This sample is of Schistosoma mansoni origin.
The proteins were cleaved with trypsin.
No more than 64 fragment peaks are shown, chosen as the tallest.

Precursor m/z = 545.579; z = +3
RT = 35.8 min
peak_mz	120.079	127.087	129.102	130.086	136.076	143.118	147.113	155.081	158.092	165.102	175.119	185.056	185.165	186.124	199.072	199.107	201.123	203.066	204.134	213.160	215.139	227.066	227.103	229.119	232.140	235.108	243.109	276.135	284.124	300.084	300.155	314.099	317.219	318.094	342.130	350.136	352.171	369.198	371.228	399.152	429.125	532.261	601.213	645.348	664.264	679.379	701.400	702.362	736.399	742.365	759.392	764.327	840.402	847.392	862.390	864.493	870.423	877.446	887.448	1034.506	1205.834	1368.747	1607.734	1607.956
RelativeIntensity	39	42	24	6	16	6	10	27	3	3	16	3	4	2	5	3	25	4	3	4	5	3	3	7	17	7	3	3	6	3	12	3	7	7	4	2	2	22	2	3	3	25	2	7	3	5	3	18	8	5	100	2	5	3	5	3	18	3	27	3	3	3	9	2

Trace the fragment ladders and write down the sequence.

The precursor's neutral mass is 1633.715 Da, given m/z 545.579 and charge 3+.

y ladder from the C-terminus, baseline water + proton = 19.018:
y1 175.119: +156.101 = R
y2 232.140: +57.021 = G
y3 369.198: +137.058 = H
y4 532.261: +163.063 = Y
y5 645.348: +113.087 = L/I
y6 702.362: +57.014 = G
y7 759.392: +57.030 = G
y8 887.448: +128.056 = Q
y9 1034.506: +147.058 = F
From the final y ion to the full peptide (MH+): 600.22 = an unassigned stretch

b-ion ladder, read starting at the N-terminus, from a single proton (1.007):
b2 155.081: +154.074 = perhaps G + P (order unknown)
b3 284.124: +129.043 = E
b4 399.152: +115.028 = D
b6 601.213: +202.061 = perhaps A + M, or D + S (order unknown)

From these steps alone: <gap 154.074>ED<gap 202.061>FQGGLYHGR. Read L as L or I.

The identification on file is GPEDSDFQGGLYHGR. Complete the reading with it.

GP accounts for the 154.074 gap (calc. 154.074).
SD accounts for the 202.061 gap (calc. 202.059).
The whole peptide comes to 1633.712 Da, against 1633.715 measured.

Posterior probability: 0.99
Assignments:
immonium F 120.079
a2 127.087
immonium Y 136.076
b2 155.081
y1-NH3 158.092
y1 175.119
int DS-H2O 185.056
int PE-CO 199.107
int DS 203.066
int PE 227.103
y2 232.140
int QGG 243.109
int FQ 276.135
b3 284.124
int DSD-H2O 300.084
int DSD 318.094
int PED 342.130
int SDF 350.136
y3-NH3 352.171
y3 369.198
b4 399.152
y4 532.261
b6 601.213
y5 645.348
y6 702.362
y7-NH3 742.365
y7 759.392
y8-NH3 870.423
y8 887.448
y9 1034.506